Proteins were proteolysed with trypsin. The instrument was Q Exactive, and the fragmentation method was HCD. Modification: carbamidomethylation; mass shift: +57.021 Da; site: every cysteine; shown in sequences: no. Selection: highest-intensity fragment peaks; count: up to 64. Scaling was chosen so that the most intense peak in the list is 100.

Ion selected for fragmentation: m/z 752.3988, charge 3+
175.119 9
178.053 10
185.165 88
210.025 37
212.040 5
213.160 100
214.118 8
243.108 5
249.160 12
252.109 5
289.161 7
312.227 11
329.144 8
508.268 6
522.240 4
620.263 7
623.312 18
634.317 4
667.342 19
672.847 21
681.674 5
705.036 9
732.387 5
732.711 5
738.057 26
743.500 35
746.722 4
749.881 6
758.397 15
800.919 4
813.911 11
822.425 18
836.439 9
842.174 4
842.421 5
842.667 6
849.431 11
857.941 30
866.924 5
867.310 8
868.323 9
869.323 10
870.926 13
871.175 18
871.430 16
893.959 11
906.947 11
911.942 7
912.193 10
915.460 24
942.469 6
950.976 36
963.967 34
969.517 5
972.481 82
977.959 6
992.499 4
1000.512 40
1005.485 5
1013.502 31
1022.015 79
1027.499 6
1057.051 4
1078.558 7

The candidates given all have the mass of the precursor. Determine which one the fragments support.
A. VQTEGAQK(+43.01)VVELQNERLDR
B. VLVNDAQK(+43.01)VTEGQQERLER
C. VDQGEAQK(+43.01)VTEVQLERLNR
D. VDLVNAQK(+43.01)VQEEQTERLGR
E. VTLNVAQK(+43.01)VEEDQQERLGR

(B)
b and y ions that find a matching peak: 2 for A, 13 for B, 4 for C, 7 for D and 2 for E.

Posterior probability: 0.90
Ions assigned: 213.160 [b2], 185.165 [a2], 972.481 [y16++], 1022.015 [y17++], 963.967 [y16-NH3++], 1013.502 [y17-NH3++], 857.941 [y14++], 915.460 [y15++], 672.847 [y11++], 623.312 [y10++], 822.425 [y13++], 758.397 [y12++], 813.911 [y13-NH3++], 906.947 [y15-NH3++], 312.227 [b3], 849.431 [y14-NH3++], 175.119 [y1], 214.118 [internal-VN], 329.144 [internal-VND], 1078.558 [y18++], 749.881 [y12-NH3++], 508.268 [y8++], 681.674 [y17+++], 746.722 [precursor-NH3+++]